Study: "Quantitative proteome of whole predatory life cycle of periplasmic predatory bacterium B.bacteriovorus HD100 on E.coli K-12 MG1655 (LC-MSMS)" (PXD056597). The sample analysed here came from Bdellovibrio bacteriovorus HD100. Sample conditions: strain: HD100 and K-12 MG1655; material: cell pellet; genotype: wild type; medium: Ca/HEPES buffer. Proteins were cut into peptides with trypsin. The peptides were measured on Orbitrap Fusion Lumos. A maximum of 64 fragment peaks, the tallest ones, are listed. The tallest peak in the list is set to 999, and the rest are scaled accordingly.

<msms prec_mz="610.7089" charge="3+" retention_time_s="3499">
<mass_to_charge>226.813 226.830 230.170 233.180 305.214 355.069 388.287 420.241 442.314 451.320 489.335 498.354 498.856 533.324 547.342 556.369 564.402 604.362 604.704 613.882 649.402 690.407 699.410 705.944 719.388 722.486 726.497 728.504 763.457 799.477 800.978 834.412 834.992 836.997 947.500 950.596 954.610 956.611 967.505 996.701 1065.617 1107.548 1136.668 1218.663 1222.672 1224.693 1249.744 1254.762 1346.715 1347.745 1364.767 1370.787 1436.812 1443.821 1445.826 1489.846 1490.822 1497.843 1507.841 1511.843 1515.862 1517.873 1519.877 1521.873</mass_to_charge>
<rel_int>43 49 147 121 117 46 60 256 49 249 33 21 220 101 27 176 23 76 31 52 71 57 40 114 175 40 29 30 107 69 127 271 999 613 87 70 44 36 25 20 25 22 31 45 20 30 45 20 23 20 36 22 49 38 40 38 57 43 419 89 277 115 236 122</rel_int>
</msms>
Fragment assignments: 451.320 (y1 +K[TMTpro]); 442.314 (y2(2+) +K[TMTpro]); 996.701 (y3 +I); 498.856 (y3(2+)); 556.369 (y4(2+) +D); 613.882 (y5(2+) +D); 649.402 (y6(2+) +A); 705.944 (y7(2+) +I); 420.241 (b1 +[TMTpro]-D); 533.324 (b2 +I); 604.362 (b3 +A); 719.388 (b4 +D); 834.412 (b5 +D); 947.500 (b6 +I); 690.407 (b7(2+) +K[TMTpro]); 604.704 (prec-H2O(3+)); 305.214 (cleaved tag)
What it could be:
1. [TMTpro]-DIADDIK[TMTpro]K[TMTpro]	99%
Precursor error: -1.7 ppm | Explained intensity: 31% | Bonds covered: 7 of 7 | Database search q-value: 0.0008 | Protein: Glutathione peroxidase (B9G79_15750, A0A1Z3NBU9)